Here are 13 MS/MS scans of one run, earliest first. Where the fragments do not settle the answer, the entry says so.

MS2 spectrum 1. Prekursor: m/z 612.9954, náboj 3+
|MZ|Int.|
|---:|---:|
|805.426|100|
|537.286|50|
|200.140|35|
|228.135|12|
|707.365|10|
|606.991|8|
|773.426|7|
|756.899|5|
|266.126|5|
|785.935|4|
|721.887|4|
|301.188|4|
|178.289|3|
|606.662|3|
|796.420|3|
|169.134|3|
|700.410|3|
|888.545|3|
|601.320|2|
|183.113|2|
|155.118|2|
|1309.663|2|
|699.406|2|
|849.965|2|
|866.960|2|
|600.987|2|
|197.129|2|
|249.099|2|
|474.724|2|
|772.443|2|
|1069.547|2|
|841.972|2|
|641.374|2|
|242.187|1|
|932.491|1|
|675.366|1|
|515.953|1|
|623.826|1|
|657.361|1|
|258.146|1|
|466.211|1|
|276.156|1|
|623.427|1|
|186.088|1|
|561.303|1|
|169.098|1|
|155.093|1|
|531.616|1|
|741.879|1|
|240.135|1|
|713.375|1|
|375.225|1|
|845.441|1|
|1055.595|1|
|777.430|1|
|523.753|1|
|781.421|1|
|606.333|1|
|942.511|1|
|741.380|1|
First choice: NIPVGSTVHNVE[Methyl]M[Oxidation]KPGK (prob. 30%); NIPVGSTVHNVEM[Oxidation]K[Methyl]PGK (prob. 5%); none of these (prob. 65%)
Measured neutral mass: 1835.964 Da
Peaks accounted for for the leading candidate: y3 (301.19); y8 (932.49); y9 (1069.55); y13^2 (707.37); y14^2 (756.90); y15^2 (805.43); y15^3 (537.29); b2 (228.14); y13-64^2 (675.37); y15-64^2 (773.43); y15-18^2 (796.42); a2 (200.14); prec-18^3 (606.99); int. PV-28 (169.13); int. PV (197.13)

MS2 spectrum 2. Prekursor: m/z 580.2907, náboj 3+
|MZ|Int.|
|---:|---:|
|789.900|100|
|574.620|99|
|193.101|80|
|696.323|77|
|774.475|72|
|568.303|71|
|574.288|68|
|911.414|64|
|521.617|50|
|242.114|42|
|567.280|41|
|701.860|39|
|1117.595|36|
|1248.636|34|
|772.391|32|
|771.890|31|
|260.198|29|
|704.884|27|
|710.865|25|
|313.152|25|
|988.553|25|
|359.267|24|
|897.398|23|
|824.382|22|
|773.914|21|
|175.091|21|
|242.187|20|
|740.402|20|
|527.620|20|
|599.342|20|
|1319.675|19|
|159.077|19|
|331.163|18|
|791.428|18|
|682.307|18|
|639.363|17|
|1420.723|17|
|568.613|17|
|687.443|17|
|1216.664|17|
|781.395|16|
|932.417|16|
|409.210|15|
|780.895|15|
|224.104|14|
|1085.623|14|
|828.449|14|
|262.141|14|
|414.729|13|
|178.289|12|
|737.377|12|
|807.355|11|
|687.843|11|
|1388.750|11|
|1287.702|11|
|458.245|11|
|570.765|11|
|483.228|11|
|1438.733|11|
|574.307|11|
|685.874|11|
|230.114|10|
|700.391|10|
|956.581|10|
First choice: no confident match
Measured neutral mass: 1737.850 Da

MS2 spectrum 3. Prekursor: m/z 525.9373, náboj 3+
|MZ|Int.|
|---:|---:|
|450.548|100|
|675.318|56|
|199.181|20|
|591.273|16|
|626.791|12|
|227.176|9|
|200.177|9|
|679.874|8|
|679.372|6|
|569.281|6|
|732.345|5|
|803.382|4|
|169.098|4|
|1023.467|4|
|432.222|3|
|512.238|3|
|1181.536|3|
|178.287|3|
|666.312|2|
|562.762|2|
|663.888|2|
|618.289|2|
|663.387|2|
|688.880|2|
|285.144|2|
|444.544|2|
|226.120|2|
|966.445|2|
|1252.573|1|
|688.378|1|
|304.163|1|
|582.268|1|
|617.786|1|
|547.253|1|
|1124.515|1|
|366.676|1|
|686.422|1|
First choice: no confident match
Measured neutral mass: 1574.790 Da

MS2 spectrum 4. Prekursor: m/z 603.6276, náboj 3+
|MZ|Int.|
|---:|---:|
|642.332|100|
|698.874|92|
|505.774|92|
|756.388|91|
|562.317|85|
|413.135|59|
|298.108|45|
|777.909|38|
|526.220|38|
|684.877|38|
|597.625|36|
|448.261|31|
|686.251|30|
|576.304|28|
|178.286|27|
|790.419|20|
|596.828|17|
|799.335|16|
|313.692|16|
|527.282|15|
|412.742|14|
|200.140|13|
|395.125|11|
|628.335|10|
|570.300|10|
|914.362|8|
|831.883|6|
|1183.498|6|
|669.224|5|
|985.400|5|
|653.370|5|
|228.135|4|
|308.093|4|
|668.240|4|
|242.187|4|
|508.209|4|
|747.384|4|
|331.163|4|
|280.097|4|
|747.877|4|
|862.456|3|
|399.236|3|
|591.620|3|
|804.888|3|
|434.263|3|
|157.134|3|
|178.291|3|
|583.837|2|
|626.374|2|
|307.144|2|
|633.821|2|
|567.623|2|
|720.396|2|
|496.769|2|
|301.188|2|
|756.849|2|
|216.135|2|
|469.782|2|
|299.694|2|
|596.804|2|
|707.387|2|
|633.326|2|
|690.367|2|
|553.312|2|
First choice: RLEARPTADLC[Carbamidomethyl]IDC[Trioxidation]K (prob. 90%)
Precursor mass error: +2.9 ppm; Bonds covered: 10 of 14; Measured neutral mass: 1807.861 Da
Peaks accounted for: y2 (298.11); y3 (413.14); y4 (526.22); y5 (686.25); y6 (799.34); y7 (914.36); y8 (985.40); y10 (1183.50); b3 (399.24); b5 (626.37); b5^2 (313.69); b7^2 (412.74); b8^2 (448.26); b9^2 (505.77); b10^2 (562.32); b11^2 (642.33); b12^2 (698.87); b13^2 (756.39); b14^2 (831.88); y2-18 (280.10); y3-18 (395.13); y4-18 (508.21); y5-18 (668.24); y5-17 (669.22); b9-18^2 (496.77); b10-18^2 (553.31); b11-18^2 (633.33); b11-17^2 (633.82); b12-17^2 (690.37); b13-18^2 (747.38); b13-17^2 (747.88); prec-18^3 (597.63)

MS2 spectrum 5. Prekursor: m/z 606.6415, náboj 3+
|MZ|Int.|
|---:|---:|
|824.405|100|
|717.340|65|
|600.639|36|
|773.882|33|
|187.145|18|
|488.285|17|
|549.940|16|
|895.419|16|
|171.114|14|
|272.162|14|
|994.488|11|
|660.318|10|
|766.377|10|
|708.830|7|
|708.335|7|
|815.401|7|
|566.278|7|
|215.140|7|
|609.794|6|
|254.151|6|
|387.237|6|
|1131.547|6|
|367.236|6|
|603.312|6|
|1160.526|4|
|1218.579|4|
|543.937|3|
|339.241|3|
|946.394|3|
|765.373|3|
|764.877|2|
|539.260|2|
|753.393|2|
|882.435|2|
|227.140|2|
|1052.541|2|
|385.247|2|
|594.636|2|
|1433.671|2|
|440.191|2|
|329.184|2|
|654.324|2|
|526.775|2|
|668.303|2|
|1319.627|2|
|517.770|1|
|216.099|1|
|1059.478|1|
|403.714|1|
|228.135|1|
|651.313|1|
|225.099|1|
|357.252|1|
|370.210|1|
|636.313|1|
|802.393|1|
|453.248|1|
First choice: GITINTSHVEYDTPTR[Methyl] (prob. 85%); none of these (prob. 15%)
Precursor mass error: +3.9 ppm; Bonds covered: 14 of 15; Measured neutral mass: 1816.903 Da
Peaks accounted for: y3 (387.24); y4 (488.29); y5 (603.31); y6 (766.38); y7 (895.42); y8 (994.49); y9 (1131.55); y9^2 (566.28); y10 (1218.58); y10^2 (609.79); y11 (1319.63); y11^2 (660.32); y12 (1433.67); y12^2 (717.34); y13^2 (773.88); y14^2 (824.41); y14^3 (549.94); b2 (171.11); b3 (272.16); b4 (385.25); b10 (1052.54); b10^2 (526.78); b14^2 (764.88); b15^2 (815.40); y3-17 (370.21); y11-18^2 (651.31); y12-18^2 (708.34); y12-17^2 (708.83); y13-17^2 (765.37); b3-18 (254.15); b4-18 (367.24); b8-18^2 (403.71); b9-18^2 (453.25); b10-18^2 (517.77); a4 (357.25); prec-18^3 (600.64); int. IT-28 (187.15); int. IT (215.14); int. NT (216.10); int. SH (225.10); int. IN (228.14); int. TIN (329.18); int. NTSH (440.19)

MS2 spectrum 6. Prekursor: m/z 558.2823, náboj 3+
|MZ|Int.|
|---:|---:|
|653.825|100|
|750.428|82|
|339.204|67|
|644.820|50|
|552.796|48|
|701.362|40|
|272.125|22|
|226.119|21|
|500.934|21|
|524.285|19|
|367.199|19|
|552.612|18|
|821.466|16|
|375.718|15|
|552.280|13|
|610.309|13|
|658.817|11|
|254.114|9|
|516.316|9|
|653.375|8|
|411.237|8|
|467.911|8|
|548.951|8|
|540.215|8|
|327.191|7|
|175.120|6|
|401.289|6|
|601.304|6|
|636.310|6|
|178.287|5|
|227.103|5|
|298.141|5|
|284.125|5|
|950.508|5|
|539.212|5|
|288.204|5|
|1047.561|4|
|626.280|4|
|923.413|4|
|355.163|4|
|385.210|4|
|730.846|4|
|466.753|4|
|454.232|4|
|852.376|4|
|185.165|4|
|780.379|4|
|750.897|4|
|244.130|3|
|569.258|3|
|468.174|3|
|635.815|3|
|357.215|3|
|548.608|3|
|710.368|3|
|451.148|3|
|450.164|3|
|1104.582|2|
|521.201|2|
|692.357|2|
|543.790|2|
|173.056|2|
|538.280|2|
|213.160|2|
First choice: GDVIS[Dehydrated]DGPEAPHDILR (prob. 65%); GDVISD[Dehydrated]GPEAPHDILR (prob. 20%)
Measured neutral mass: 1671.825 Da
Peaks accounted for for the leading candidate: y1 (175.12); y2 (288.20); y3 (401.29); y4 (516.32); y5 (653.38); y5^2 (327.19); y6 (750.43); y6^2 (375.72); y7 (821.47); y7^2 (411.24); y8 (950.51); y9 (1047.56); y9^2 (524.29); y10 (1104.58); y10^2 (552.80); y11^2 (610.31); y12^2 (644.82); y13^2 (701.36); y13^3 (467.91); y14^2 (750.90); y14^3 (500.93); b2 (173.06); b3 (272.13); b4 (385.21); b5 (454.23); b6 (569.26); b7 (626.28); b9 (852.38); b10 (923.41); y8-18^2 (466.75); y10-18^2 (543.79); y11-18^2 (601.30); y12-18^2 (635.82); y12-17^2 (636.31); y13-18^2 (692.36); b3-18 (254.11); b4-18 (367.20); a3 (244.13); a4 (357.22); prec-18^3 (552.28); prec-17^3 (552.61); int. VI-28 (185.17); int. VI (213.16); int. PE (227.10); int. GPE (284.13); int. IS[Dehydrated]D (298.14); int. IS[Dehydrated]DG (355.16)

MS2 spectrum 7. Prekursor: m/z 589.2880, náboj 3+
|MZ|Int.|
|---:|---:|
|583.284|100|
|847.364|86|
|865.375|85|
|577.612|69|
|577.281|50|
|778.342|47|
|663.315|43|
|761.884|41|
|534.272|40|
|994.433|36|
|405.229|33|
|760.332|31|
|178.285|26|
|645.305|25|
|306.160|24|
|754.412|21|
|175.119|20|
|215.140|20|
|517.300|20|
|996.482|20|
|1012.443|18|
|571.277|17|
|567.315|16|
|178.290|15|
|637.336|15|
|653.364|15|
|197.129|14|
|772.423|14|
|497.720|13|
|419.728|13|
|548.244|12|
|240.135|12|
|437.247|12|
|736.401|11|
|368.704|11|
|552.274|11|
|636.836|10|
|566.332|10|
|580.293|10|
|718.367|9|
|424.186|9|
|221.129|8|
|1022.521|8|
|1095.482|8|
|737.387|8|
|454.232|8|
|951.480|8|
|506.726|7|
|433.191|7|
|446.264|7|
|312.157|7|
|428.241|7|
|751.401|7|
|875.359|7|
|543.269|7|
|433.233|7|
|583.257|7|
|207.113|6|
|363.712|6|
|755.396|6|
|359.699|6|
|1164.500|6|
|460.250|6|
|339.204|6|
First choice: no reliable match
Measured neutral mass: 1764.842 Da

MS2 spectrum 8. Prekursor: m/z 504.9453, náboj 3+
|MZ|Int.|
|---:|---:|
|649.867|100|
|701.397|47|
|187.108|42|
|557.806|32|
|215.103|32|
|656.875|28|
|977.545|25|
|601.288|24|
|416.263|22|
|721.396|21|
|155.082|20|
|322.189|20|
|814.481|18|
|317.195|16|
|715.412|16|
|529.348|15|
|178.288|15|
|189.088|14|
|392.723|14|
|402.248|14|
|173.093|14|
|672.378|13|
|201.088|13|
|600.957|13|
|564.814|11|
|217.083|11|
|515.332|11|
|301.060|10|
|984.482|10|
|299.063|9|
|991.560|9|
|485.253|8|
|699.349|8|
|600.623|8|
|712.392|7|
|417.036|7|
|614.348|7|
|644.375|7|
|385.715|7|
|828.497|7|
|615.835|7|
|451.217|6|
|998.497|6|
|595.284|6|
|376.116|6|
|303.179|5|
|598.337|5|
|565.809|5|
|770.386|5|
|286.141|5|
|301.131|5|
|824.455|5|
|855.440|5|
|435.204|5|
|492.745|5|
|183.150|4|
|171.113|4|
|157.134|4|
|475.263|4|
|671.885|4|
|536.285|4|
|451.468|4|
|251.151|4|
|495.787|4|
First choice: AE[Methyl]AIHYIGDLVQR[Methyl] (prob. 65%); AE[Methyl]AIHYIGD[Methyl]LVQR (prob. 25%)
Measured neutral mass: 1511.814 Da
Peaks accounted for for the leading candidate: y2 (317.20); y3 (416.26); y4 (529.35); y5 (644.38); y6 (701.40); y7 (814.48); y8 (977.55); y9^2 (557.81); y10^2 (614.35); y11^2 (649.87); y12^2 (721.40); b2 (215.10); b3 (286.14); b5 (536.29); b6 (699.35); b9 (984.48); b9^2 (492.75); y12-18^2 (712.39); a2 (187.11); int. IG (171.11); int. IH (251.15); int. HY (301.13); int. AIH (322.19); int. AIHY (485.25)

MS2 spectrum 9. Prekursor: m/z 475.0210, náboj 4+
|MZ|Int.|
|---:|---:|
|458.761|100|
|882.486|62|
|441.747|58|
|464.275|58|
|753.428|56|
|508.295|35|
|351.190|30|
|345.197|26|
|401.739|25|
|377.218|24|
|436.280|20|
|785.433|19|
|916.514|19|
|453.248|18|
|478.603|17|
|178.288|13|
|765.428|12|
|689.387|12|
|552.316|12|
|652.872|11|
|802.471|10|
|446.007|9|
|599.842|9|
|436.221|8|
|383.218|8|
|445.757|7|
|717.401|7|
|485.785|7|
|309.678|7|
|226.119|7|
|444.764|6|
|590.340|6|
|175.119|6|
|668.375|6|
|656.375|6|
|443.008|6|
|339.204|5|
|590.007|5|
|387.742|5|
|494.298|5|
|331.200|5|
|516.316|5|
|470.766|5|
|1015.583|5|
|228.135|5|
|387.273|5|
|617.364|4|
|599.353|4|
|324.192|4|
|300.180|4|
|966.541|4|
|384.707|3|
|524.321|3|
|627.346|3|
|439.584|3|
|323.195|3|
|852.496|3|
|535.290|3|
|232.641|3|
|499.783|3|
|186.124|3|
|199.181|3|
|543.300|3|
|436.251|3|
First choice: RGHIPGALNVPWT[Dehydrated]ELVR (prob. 85%); none of these (prob. 15%)
Precursor mass error: +3.5 ppm; Bonds covered: 12 of 16; Measured neutral mass: 1896.055 Da
Peaks accounted for: y1 (175.12); y3 (387.27); y4 (516.32); y5 (599.35); y5^2 (300.18); y6 (785.43); y7 (882.49); y7^2 (441.75); y13^2 (717.40); b3 (351.19); b4 (464.28); b4^2 (232.64); b6^2 (309.68); b7 (689.39); b7^2 (345.20); b8 (802.47); b8^2 (401.74); b9 (916.51); b9^2 (458.76); b10 (1015.58); b10^2 (508.30); y6-17^2 (384.71); y14-17^2 (765.43); b10-17^2 (499.78); a3 (323.20); a4 (436.28); prec-17^4 (470.77); int. PGA (226.12); int. LN (228.14); int. IPGA (339.20); int. PGALN (453.25); int. PGALNV (552.32)

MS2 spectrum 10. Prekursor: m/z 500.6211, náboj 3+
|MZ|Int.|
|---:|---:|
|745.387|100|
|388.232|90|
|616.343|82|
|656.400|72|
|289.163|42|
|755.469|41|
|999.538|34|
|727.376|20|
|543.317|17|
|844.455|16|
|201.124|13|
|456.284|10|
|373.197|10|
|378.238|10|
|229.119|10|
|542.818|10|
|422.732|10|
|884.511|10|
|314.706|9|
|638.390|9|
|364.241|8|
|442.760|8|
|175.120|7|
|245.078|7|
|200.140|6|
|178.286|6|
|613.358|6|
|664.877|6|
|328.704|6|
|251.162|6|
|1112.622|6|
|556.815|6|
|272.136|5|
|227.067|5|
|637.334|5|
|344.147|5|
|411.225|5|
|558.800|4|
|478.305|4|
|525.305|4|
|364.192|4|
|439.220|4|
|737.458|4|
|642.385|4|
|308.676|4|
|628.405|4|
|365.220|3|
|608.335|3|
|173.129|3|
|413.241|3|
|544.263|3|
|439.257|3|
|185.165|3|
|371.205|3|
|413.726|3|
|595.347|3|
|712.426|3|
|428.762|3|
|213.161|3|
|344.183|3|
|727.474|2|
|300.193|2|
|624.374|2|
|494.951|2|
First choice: AKLE[Methyl]SLVEDLVNR (prob. 85%); none of these (prob. 15%)
Precursor mass error: +4.0 ppm; Bonds covered: 10 of 12; Measured neutral mass: 1498.841 Da
Peaks accounted for: y1 (175.12); y2 (289.16); y3 (388.23); y4^2 (251.16); y5 (616.34); y5^2 (308.68); y6 (745.39); y6^2 (373.20); y7 (844.46); y7^2 (422.73); b2 (200.14); b4 (456.28); b5 (543.32); b6 (656.40); b6^2 (328.70); b7 (755.47); b7^2 (378.24); b8 (884.51); b8^2 (442.76); b9 (999.54); b10 (1112.62); b10^2 (556.82); y2-17 (272.14); y3-17 (371.21); y6-18 (727.38); y6-18^2 (364.19); y7-18^2 (413.73); b4-17 (439.26); b5-18 (525.31); b6-18 (638.39); b7-18 (737.46); a6 (628.41); a7 (727.47); int. SL-28 (173.13); int. LV-28 (185.17); int. SL (201.12); int. LV (213.16); int. ED-18 (227.07); int. VE (229.12); int. ED (245.08); int. SLV (300.19); int. VED (344.15); int. LE[Methyl]S (344.18)

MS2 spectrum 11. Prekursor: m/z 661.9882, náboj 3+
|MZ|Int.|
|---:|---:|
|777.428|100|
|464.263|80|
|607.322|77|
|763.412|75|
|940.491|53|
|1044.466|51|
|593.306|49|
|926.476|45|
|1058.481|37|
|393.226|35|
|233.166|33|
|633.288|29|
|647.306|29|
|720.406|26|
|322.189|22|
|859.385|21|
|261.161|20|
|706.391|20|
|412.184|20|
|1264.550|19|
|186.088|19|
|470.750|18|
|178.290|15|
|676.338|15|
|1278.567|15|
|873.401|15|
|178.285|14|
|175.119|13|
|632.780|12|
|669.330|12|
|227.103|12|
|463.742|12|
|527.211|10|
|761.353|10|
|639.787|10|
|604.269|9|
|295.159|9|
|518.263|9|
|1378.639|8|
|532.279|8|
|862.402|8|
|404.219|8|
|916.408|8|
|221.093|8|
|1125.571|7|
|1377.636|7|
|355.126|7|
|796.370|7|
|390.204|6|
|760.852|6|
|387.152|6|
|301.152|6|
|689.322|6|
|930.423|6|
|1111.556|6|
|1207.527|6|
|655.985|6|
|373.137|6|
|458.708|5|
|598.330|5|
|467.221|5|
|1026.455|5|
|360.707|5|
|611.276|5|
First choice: FIEQDPEGQYGLE[Methyl]AAFR (prob. 90%)
Precursor mass error: +2.7 ppm; Bonds covered: 14 of 16; Measured neutral mass: 1982.943 Da
Peaks accounted for: y1 (175.12); y2 (322.19); y3 (393.23); y4 (464.26); y5 (607.32); y6 (720.41); y6^2 (360.71); y7 (777.43); y8 (940.49); y8^2 (470.75); y10 (1125.57); y12^2 (676.34); y15^2 (862.40); b2 (261.16); b3 (390.20); b4 (518.26); b5 (633.29); b7 (859.39); b8 (916.41); b9 (1044.47); b10 (1207.53); b11 (1264.55); b12 (1377.64); y5-18^2 (295.16); b9-18 (1026.46); a2 (233.17); prec-18^3 (655.99); int. GQ (186.09); int. YG (221.09); int. PE (227.10); int. EQD-18 (355.13); int. EQD (373.14); int. PEGQ (412.18); b12 iso1 (1378.64)

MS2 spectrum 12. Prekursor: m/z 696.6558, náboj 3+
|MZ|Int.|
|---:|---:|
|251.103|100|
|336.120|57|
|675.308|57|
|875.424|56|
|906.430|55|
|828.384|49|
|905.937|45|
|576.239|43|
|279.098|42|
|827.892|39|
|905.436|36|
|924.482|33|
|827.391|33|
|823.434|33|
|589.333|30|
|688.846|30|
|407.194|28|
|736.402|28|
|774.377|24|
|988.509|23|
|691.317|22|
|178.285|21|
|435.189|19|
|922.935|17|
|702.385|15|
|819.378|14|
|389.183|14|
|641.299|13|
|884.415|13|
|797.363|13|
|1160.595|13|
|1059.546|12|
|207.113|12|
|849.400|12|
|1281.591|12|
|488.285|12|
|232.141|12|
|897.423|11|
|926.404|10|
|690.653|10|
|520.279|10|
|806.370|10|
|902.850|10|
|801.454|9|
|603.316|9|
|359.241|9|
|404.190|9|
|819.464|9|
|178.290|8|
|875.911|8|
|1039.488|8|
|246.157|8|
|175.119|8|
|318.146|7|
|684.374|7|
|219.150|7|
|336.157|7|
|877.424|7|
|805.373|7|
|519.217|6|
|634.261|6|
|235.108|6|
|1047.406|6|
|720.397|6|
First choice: DYGVGSDVYSVTSFTELAR, carrying a sodium ion in place of a proton (+21.982 Da) at an undetermined site (prob. 90%)
Measured neutral mass: 2086.946 Da
Peaks accounted for: y1 (175.12); y2 (246.16); y3 (359.24); y4 (488.29); y5 (589.33); y6 (736.40); y7 (823.43); y8 (924.48); y15^2 (827.39); y17^2 (905.44); b2 (279.10); b3 (336.12); b4 (435.19); b10-18 (1047.41); a2 (251.10); a4 (407.19); prec-18^3 (690.65); int. TSF-18 (318.15); int. TSF (336.16); y15^2 iso1 (827.89); y17^2 iso1 (905.94)

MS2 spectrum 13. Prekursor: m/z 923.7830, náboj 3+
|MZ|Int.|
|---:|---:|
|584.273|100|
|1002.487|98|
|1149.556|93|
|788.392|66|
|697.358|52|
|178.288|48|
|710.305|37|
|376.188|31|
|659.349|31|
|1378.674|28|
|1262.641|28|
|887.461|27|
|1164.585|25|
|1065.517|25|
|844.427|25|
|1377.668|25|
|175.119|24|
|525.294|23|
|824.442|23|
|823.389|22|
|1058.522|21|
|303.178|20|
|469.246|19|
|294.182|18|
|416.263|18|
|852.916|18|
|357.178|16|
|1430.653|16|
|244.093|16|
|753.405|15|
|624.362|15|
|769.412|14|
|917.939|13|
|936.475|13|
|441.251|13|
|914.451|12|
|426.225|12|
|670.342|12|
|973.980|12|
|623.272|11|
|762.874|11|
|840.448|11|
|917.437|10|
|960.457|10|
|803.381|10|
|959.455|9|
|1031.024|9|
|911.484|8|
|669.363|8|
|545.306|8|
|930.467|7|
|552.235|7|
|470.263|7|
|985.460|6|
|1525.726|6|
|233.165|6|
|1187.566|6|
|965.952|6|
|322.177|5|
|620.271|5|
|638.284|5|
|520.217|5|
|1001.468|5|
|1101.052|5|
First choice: DQIIEAVAAMSVM[Dioxidation]DVVELISAM[Oxidation]EEK (prob. 50%); DQIIEAVAAM[Dioxidation]SVMDVVELISAM[Oxidation]EEK (prob. 40%)
Measured neutral mass: 2768.327 Da
Peaks accounted for for the leading candidate: y4 (552.24); y5 (623.27); y6 (710.31); y7 (823.39); y8 (936.48); y9 (1065.52); y10 (1164.59); y12 (1378.67); b2 (244.09); b3 (357.18); b4 (470.26); b6 (670.34); b7 (769.41); b8 (840.45); b9 (911.48)

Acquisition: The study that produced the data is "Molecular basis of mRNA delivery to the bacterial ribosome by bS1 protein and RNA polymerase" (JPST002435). The sample was obtained from Escherichia coli. Recorded for this sample: fraction: peptide SEC fraction 10. For digestion, trypsin was used. Instrument: Orbitrap Fusion Lumos, HCD.